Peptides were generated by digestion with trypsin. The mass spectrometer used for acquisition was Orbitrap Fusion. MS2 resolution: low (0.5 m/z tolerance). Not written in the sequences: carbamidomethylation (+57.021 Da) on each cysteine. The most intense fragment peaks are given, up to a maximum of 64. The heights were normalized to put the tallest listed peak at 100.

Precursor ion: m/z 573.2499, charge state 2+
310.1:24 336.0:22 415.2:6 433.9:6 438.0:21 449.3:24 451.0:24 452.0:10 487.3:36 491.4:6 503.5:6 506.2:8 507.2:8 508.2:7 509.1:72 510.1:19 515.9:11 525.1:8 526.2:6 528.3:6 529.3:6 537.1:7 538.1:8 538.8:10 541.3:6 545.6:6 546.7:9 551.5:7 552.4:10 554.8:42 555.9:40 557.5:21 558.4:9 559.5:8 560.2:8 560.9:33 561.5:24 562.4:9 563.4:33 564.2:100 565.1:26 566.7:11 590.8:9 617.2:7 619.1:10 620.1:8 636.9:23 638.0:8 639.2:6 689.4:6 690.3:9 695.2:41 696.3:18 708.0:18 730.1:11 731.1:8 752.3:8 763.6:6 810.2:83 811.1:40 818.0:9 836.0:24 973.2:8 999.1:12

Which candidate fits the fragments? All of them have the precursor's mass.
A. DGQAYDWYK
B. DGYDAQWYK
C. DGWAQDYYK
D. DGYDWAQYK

D (DGYDWAQYK). Matching the b and y ions to the spectrum gives 6 for A, 10 for B, 7 for C and 14 for D.

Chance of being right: 99%
Ions assigned: 310.1 y2; 336.0 b3; 433.9 b4-NH3; 438.0 y3; 451.0 b4; 452.0 b4 isotope; 487.3 y7++; 509.1 y4; 510.1 y4 isotope; 564.2 precursor-H2O++; 619.1 b5-H2O; 636.9 b5; 638.0 b5 isotope; 695.2 y5; 696.3 y5 isotope; 708.0 b6; 810.2 y6; 811.1 y6 isotope; 836.0 b7; 973.2 y7; 999.1 b8